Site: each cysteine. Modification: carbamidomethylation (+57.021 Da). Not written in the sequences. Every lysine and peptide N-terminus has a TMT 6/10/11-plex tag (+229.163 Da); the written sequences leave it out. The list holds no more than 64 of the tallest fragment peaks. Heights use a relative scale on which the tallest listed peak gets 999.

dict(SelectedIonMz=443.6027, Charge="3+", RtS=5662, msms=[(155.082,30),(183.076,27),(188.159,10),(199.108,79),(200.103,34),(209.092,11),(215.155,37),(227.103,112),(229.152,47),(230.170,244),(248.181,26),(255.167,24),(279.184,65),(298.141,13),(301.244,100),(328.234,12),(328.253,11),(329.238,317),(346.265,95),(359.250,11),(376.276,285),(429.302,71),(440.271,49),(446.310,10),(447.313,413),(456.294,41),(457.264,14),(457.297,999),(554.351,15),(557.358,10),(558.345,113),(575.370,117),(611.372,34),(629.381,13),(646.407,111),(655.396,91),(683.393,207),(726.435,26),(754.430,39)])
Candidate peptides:
1. VQPEAQAK 99%
Elemental formula: C53[13C]8H103N13[15N]2O17; Intensity explained: 88%; Cleavages seen: 7 of 7; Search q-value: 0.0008; Source protein: Proteasome activator complex subunit 1 (PSME1, Q06323); Protein positions: 6-13; Observed mass: 1327.786 Da; Order not fixed by the main ion series: none
Peak annotations: 199.108 [internal PE-CO], 200.103 [internal AQ], 209.092 [internal PE-H2O], 227.103 [internal PE], 230.170 [whole tag], 298.141 [internal PEA], 301.244 [a1], 329.238 [b1], 359.250 [y1-NH3], 376.276 [y1], 429.302 [a2], 440.271 [b2-NH3], 447.313 [y2], 457.297 [b2], 554.351 [b3], 557.358 [y3-H2O], 558.345 [y3-NH3], 575.370 [y3], 629.381 [y4-NH3], 646.407 [y4], 655.396 [a4], 683.393 [b4], 726.435 [a5], 754.430 [b5]

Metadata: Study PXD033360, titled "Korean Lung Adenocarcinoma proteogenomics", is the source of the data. Organism(s): Homo sapiens. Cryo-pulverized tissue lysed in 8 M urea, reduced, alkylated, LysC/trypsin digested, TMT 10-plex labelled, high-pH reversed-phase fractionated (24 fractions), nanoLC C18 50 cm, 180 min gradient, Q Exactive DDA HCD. Sample details: material: lung tissue; clinical group: never-smoker lung adenocarcinoma without EGFR or ALK alteration; extract: tryptic peptides, high-pH reversed-phase fraction, global proteome; fraction: 14. Protein digestion was performed with trypsin. Run on Q Exactive, fragmented with HCD.